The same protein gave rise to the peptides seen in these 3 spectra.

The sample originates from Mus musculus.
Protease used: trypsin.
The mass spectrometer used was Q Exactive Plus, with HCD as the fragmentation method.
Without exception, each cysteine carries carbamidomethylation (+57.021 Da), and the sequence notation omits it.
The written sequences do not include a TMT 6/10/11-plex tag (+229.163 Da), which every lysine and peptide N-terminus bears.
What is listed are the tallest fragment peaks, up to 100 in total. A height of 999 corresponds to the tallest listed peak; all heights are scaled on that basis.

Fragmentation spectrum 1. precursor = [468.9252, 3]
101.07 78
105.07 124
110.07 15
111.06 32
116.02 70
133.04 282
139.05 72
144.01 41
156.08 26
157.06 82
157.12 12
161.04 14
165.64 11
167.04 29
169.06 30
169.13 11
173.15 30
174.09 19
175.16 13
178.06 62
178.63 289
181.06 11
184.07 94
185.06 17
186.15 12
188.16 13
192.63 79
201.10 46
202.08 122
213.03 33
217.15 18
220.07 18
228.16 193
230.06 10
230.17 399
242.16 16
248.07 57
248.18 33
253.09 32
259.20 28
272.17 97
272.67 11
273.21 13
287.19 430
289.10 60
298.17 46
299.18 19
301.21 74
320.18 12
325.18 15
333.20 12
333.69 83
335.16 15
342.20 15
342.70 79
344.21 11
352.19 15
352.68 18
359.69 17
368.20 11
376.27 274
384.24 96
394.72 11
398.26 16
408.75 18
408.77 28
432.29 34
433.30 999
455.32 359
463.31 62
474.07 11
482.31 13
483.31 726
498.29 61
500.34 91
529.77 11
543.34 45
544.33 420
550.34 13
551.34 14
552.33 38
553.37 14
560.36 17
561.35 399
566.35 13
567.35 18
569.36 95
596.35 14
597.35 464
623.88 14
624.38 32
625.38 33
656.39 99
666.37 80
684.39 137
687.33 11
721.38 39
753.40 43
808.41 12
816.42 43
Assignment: GPVNSCQGK (confidence 0.99)
Matched peaks:
mz,ion
101.07,imm Q
133.04,imm C(cam)
174.09,int(NS-CO)
184.07,int(NS-H2O)
202.08,int(NS)
217.15,y2^2
220.07,int(SC-CO)
230.06,int(SC-H2O)
230.17,intact tag
248.07,int(SC)
259.20,a1
272.67,y3-NH3^2
287.19,b1
289.10,int(CQ)
352.68,y4-NH3^2
376.27,y1
384.24,b2
433.30,y2
455.32,a3
483.31,b3
543.34,y3-H2O
544.33,y3-NH3
561.35,y3
569.36,a4
597.35,b4
656.39,a5
666.37,b5-H2O
684.39,b5
721.38,y4
808.41,y5

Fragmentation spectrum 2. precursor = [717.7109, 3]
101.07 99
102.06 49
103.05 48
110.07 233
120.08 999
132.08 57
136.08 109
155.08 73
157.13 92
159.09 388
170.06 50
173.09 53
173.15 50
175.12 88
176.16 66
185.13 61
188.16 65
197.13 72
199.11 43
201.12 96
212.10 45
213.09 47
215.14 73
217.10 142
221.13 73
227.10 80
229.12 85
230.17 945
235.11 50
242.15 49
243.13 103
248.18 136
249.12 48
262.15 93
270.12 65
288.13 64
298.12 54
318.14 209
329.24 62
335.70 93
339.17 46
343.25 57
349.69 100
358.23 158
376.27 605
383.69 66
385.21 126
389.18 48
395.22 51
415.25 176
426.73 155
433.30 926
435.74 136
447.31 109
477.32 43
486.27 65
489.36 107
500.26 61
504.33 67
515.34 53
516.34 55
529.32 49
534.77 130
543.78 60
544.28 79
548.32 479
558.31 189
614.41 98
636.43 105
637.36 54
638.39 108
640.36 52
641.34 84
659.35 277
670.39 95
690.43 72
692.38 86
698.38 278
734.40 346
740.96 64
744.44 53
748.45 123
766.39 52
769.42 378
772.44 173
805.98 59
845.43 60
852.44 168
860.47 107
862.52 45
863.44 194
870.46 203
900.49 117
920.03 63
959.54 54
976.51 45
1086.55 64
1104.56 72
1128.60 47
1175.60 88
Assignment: QGPWATFSAIEWDGK (confidence 0.99)
Matched peaks:
mz,ion
101.07,imm Q
102.06,imm E
120.08,imm F
155.08,int(GP)
157.13,int(AI-CO)
159.09,imm W
173.09,int(AT)
185.13,int(AI)
215.14,int(IE-CO)
217.10,int(FS-H2O)
221.13,int(TF-CO)
230.17,intact tag
235.11,int(FS)
243.13,int(IE)
249.12,int(TF)
358.23,b1
376.27,y1
415.25,b2
433.30,y2
548.32,y3
670.39,a4
698.38,b4
734.40,y4
769.42,b5
845.43,y5-H2O
863.44,y5
870.46,b6
1086.55,b8-H2O
1104.56,b8
1175.60,b9

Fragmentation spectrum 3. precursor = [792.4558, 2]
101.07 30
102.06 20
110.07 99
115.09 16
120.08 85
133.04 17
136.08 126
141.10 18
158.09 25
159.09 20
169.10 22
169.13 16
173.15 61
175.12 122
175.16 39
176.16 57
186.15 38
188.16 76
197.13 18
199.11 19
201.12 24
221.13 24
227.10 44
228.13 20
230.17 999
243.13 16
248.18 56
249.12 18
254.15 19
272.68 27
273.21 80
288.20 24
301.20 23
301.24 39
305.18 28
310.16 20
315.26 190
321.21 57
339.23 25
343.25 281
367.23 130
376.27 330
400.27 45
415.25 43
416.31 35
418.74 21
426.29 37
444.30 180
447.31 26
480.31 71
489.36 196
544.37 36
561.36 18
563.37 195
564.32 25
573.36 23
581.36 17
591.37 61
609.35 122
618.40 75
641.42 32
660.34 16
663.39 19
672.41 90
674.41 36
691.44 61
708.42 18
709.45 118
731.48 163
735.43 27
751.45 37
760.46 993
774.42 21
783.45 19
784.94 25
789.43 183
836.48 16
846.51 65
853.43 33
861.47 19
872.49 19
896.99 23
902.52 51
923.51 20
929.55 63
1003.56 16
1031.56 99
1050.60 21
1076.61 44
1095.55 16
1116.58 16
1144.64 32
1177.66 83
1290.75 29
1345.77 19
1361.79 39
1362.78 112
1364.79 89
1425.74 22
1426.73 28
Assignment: LTFM(ox)DLELK (confidence 0.99)
Matched peaks:
mz,ion
102.06,imm E
120.08,imm F
230.17,intact tag
315.26,a1
343.25,b1
376.27,y1
415.25,y5-NH3^2
416.31,a2
426.29,b2-H2O
444.30,b2
489.36,y2
563.37,a3
573.36,b3-H2O
591.37,b3
618.40,y3
674.41,b4-CH4SO
731.48,y4
760.46,p-CH4SO^2
783.45,p-H2O^2
789.43,b5-CH4SO
846.51,y5
853.43,b5
902.52,b6-CH4SO
929.55,y6-CH4SO
1031.56,b7-CH4SO
1076.61,y7-CH4SO
1095.55,b7
1144.64,b8-CH4SO
1177.66,y8-CH4SO

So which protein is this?
Structural maintenance of chromosomes flexible hinge domain-containing protein 1 (Smchd1, Q6P5D8).